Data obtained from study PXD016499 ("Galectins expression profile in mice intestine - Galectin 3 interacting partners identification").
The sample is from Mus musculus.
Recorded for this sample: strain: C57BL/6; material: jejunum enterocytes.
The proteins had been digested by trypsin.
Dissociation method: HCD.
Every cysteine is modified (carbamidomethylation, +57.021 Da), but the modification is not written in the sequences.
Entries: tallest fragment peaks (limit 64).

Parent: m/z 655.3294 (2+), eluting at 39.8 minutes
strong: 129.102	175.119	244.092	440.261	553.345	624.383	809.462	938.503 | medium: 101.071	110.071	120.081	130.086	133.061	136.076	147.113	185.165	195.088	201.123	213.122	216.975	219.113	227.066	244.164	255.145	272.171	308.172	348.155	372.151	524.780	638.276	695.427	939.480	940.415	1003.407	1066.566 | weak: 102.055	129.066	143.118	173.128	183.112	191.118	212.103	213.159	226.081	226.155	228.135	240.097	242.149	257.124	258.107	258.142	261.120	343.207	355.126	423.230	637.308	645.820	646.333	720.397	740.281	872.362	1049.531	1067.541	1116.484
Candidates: {"DQQENAALPAPR": 0.99}
Mods: none; Elemental formula: C54H88N18O20; Mass error: +1.5 ppm; Matched intensity: 49%; Backbone bonds with an ion: 9 of 11; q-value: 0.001; Neutral mass: 1308.644 Da; Order not shown by the fragments: D1-Q2, N5-A6
Fragment assignments:
175.119 → y(1)
272.171 → y(2)
343.207 → y(3)
440.261 → y(4)
553.345 → y(5)
624.383 → y(6)
809.462 → y(8)
938.503 → y(9)
1066.566 → y(10)
244.092 → b(2)
372.151 → b(3)
255.145 → y(2)-NH3
423.230 → y(4)-NH3
1049.531 → y(10)-NH3
524.780 → y(10)-H2O^2
226.081 → b(2)-H2O
227.066 → b(2)-NH3
355.126 → b(3)-NH3
740.281 → b(7)-NH3
240.097 → internal QE-H2O
257.124 → internal QQ
258.107 → internal QE
101.071 → Imm-Q
102.055 → Imm-E